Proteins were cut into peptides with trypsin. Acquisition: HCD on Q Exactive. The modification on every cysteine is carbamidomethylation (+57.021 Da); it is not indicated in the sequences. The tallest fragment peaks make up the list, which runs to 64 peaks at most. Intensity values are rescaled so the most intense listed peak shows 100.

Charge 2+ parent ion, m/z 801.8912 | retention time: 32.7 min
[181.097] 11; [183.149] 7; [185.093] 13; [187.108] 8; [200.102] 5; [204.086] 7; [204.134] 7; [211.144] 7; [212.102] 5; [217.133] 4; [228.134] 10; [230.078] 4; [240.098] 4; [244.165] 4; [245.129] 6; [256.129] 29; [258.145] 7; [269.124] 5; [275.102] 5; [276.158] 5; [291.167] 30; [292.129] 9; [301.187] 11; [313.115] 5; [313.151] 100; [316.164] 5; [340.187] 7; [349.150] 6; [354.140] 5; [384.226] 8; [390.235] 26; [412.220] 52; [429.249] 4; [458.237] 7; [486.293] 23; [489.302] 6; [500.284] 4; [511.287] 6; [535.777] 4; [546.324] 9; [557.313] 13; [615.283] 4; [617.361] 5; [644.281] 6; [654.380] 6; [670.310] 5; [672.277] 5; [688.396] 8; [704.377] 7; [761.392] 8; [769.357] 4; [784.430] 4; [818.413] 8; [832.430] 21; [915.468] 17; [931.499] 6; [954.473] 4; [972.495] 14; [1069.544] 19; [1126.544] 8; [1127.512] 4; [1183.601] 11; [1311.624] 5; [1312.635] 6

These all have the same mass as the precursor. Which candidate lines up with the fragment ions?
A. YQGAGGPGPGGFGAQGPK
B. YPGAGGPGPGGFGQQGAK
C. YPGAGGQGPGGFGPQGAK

YQGAGGPGPGGFGAQGPK (A). Number of matched b and y ions: 17 for A, 0 for B and 8 for C.

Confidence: confident, 99%
Peak labels:
  244.165 y2
  301.187 y3
  429.249 y4
  500.284 y5
  557.313 y6
  704.377 y7
  761.392 y8
  818.413 y9
  915.468 y10
  458.237 y10²⁺
  972.495 y11
  1069.544 y12
  1126.544 y13
  1183.601 y14
  1311.624 y16
  292.129 b2
  349.150 b3
  412.220 y4-NH3
  275.102 b2-NH3
  212.102 internal GGP
  269.124 internal GGPG
  1312.635 y16 iso1